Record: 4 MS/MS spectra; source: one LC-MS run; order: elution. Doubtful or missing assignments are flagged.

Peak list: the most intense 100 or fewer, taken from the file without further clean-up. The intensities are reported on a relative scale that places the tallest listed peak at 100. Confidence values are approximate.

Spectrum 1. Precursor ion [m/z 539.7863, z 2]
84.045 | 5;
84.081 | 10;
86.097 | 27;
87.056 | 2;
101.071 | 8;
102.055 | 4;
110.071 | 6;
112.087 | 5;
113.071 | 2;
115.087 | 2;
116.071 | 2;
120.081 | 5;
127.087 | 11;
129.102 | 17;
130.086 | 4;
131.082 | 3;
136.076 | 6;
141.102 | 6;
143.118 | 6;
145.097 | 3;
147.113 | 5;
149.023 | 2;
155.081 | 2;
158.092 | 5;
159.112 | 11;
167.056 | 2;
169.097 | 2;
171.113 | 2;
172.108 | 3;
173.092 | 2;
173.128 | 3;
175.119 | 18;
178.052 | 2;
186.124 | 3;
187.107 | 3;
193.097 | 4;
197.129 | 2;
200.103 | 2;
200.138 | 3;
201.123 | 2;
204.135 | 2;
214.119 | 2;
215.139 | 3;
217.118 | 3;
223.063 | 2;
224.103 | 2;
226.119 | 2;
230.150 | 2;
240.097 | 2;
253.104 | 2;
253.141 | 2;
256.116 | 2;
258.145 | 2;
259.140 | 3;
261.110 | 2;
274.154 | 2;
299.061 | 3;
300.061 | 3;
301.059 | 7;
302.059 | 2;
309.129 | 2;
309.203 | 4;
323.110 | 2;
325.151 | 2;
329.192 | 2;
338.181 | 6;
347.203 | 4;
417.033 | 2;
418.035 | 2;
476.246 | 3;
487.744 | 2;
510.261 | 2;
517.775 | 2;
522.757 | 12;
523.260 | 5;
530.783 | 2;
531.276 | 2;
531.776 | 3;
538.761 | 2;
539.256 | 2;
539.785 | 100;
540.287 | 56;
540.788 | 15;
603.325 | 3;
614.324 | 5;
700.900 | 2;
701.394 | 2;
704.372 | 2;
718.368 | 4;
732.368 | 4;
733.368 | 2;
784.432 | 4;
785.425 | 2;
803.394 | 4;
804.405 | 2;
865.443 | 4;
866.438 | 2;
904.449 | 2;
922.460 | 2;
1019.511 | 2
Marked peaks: 175.119 y1+ +R; 347.203 y3+ +AT; 476.246 y4+ +E; 718.368 y6+ +LE; 865.443 y7+ +F; 603.325 b4+; 732.368 b5+ +E; 803.394 b6+ +A; 904.449 b7+ +T; 158.092 y1-NH3+; 259.140 y2-NH3+; 329.192 y3-H2O+; 704.372 a5+; 530.783 parent-H2O++; 531.276 parent-NH3++; 539.785 parent++; 84.045 imm(E-H2O); 86.097 imm(L/I); 102.055 imm(E); 112.087 imm(R-NH3); 120.081 imm(F); 531.776 parent-NH3++ M+1; 540.287 parent++ M+1; 540.788 parent++ M+2; 733.368 b5+ M+1; 866.438 y7+ M+1
Peptide: [+57.0215]-RFLEEATR
Assignment confidence: 65%

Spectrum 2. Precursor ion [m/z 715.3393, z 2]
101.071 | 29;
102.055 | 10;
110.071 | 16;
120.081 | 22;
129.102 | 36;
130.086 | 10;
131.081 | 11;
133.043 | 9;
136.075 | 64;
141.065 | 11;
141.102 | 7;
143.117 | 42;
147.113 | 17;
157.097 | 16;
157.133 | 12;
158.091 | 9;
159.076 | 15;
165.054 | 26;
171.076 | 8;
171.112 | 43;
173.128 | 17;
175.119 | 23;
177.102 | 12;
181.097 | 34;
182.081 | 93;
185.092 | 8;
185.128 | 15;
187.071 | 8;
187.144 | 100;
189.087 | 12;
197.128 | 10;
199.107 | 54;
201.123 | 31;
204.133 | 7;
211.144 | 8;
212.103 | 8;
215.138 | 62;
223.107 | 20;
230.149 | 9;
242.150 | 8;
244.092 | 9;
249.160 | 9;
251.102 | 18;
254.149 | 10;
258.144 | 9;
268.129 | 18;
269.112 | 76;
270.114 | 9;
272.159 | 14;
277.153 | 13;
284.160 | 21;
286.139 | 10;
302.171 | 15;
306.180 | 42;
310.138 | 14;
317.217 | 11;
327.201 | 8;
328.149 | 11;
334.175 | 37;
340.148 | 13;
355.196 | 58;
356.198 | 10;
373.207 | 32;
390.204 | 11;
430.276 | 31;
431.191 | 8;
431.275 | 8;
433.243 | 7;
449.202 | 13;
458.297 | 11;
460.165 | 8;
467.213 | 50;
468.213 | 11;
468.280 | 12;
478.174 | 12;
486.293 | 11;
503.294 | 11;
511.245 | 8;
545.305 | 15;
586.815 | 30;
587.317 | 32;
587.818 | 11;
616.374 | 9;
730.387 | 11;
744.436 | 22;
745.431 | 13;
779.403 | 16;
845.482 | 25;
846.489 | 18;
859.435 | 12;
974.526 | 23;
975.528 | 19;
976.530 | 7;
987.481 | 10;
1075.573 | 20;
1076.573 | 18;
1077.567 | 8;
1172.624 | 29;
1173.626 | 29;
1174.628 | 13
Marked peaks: 182.081 y1+ +Y; 269.112 y2+ +S; 467.213 y4+ +PT; 215.138 b2+ +TL; 302.171 b3+ +S; 373.207 b4+ +A; 486.293 b5+ +I; 251.102 y2-H2O+; 449.202 y4-H2O+; 197.128 b2-H2O+; 284.160 b3-H2O+; 355.196 b4-H2O+; 468.280 b5-H2O+; 187.144 a2+; 458.297 a5+; 254.149 internal-LSA-H2O; 268.129 internal-PTS-H2O; 272.159 internal-LSA; 286.139 internal-PTS; 136.075 imm(Y); 270.114 y2+ M+1; 356.198 b4-H2O+ M+1; 468.213 y4+ M+1
Peptide: TLSAISSSTDPTSY
Assignment confidence: 99%
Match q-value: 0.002 | Order taken from the database: T1-L2, S6-D10, P11-T12

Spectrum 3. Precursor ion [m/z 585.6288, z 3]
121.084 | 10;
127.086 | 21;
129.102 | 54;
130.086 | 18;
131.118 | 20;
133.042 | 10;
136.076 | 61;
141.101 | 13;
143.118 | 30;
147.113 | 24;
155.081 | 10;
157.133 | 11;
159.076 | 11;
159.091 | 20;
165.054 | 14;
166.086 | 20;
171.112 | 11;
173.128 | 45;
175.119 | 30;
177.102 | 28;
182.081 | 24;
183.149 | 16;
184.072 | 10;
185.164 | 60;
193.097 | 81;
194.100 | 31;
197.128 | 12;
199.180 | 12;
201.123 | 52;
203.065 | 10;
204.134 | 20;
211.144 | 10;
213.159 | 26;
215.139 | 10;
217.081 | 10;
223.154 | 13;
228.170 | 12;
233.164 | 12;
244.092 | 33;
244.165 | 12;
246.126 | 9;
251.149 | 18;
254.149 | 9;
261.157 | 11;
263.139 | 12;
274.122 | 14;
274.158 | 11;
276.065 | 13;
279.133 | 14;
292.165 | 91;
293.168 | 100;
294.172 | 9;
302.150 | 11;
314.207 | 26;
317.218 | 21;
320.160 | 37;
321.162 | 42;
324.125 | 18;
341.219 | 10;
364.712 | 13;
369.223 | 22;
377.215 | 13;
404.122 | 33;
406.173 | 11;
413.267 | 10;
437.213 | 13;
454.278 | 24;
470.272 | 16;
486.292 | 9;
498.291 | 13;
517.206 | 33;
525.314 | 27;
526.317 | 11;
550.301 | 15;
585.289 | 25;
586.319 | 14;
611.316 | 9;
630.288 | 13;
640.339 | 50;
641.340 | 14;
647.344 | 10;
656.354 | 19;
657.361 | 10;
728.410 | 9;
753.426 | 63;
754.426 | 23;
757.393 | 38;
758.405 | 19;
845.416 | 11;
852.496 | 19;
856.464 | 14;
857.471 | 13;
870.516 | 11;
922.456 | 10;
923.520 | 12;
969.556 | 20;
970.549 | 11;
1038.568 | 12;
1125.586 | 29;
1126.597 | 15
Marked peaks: 147.113 y1+ +K; 454.278 y3+ +H[+57.0215]L; 525.314 y4+ +A; 640.339 y5+ +D; 753.426 y6+ +L; 377.215 y6++; 852.496 y7+ +V; 923.520 y8+ +A; 1038.568 y9+ +D; 1125.586 y10+ +S; 274.122 b2+ +IC[+57.0215]; 517.206 b4+ +DQ; 630.288 b5+ +I; 129.102 y1-H2O+; 130.086 y1-NH3+; 246.126 a2+; 133.042 imm(C(cam)); 526.317 y4+ M+1; 641.340 y5+ M+1; 754.426 y6+ M+1; 1126.597 y10+ M+1
Peptide: IC[+57.0215]DQISDAVLDAH[+57.0215]LK
Assignment confidence: 50%

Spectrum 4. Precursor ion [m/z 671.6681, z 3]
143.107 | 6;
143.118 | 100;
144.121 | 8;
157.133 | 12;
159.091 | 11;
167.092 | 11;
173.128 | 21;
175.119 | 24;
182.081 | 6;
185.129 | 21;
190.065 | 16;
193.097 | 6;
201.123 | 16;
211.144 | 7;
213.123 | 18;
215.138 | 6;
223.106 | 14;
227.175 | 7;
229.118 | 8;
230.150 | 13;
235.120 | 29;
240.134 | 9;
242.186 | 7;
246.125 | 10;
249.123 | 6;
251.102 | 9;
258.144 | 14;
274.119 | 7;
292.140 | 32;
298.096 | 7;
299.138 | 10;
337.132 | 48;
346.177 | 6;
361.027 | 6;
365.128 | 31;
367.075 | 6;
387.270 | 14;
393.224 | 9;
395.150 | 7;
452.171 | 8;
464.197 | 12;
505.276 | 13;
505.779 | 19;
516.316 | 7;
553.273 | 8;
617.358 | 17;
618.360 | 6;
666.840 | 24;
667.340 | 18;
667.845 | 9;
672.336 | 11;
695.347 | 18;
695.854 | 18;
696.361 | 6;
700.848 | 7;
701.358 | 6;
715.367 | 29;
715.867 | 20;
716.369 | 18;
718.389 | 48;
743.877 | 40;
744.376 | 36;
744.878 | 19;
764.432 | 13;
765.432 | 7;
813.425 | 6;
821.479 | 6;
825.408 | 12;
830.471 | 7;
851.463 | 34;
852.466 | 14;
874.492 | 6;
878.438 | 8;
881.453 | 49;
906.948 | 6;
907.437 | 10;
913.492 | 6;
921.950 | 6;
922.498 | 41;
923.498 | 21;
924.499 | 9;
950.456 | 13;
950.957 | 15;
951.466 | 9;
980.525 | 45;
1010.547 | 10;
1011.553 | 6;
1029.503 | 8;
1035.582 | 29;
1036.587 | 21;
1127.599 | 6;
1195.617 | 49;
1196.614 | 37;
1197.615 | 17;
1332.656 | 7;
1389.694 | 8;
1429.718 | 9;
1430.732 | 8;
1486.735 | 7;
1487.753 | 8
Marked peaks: 175.119 y1+ +R; 387.270 y3+ +LV; 516.316 y4+ +E; 617.358 y5+ +T; 764.432 y6+ +F; 851.463 y7+ +S; 922.498 y8+ +A; 1035.582 y9+ +L; 1195.617 y10+ +C[+57.0215]; 1389.694 y11+ +H[+57.0215]; 695.347 y11++; 1486.735 y12+ +P; 743.877 y12++; 825.408 y13++ +Y; 906.948 y14++ +Y; 950.456 y15++ +S; 201.123 b2+ +LS; 346.177 b3-H2O+; 173.128 a2+; 452.171 internal-PH[+57.0215]C[+57.0215]; 618.360 y5+ M+1; 695.854 y11++ M+1; 696.361 y11++ M+2; 744.376 y12++ M+1; 744.878 y12++ M+2; 765.432 y6+ M+1; 852.466 y7+ M+1; 923.498 y8+ M+1; 924.499 y8+ M+2; 950.957 y15++ M+1; 951.466 y15++ M+2; 1036.587 y9+ M+1; 1196.614 y10+ M+1; 1197.615 y10+ M+2
Peptide: LSYYPH[+57.0215]C[+57.0215]LASFTELVR
Assignment confidence: 65%

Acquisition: Sample conditions: material: liver. The proteins had been digested by trypsin. These are HCD spectra.